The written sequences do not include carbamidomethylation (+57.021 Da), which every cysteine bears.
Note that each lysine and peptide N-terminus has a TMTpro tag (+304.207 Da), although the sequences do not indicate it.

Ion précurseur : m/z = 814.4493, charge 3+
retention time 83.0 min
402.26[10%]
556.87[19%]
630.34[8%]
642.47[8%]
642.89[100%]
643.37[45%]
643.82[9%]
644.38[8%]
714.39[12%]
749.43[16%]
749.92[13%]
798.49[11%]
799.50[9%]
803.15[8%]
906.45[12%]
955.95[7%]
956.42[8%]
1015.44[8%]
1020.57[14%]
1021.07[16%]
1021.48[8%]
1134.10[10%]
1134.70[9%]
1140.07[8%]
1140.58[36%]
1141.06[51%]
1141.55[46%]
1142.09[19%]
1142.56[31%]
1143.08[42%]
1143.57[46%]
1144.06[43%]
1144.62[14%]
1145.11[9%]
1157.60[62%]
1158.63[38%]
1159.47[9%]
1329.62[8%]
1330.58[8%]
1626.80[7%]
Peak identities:
- 402.26: y3 +VQR
- 630.34: y5 +VE
- 1015.44: y8 +AQW
- 1157.60: y10 +AA
- 1329.62: y12 +GD
- 1626.80: y15 +PAE
- 556.87: b7++
- 642.89: b9++ +GD
- 714.39: b11++ +AA
- 749.43: b12++ +A
- 906.45: b14++ +QW
- 956.42: b15++ +V
- 1020.57: b16++ +E
- 1134.10: b18++ +VQ
- 642.47: b3-NH3
- 798.49: b4-NH3 or y6-H2O
- 1158.63: y10 M+1
- 1330.58: y12 M+1
Call: LQIRPAEGDAAAQWVEVQR - confident, 99%
Elemental formula: C101[13C]7H174N30[15N]2O32; Theoretical neutral mass: 2440.3147 Da; Matched intensity: 42%; Protein's organism: Macaca mulatta; Observed mass: 2440.326 Da

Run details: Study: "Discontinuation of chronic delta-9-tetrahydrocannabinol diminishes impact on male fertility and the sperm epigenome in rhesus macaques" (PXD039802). Biological source: Macaca mulatta. Experimental condition: run type: fraction series; material: seminal fluid; mixed conditions: pre-THC, moderate THC, heavy THC and post-discontinuation samples plus pooled reference. Digestion enzyme: trypsin. Acquired on Orbitrap Fusion. The fragment scans are low resolution (about ±0.5 m/z).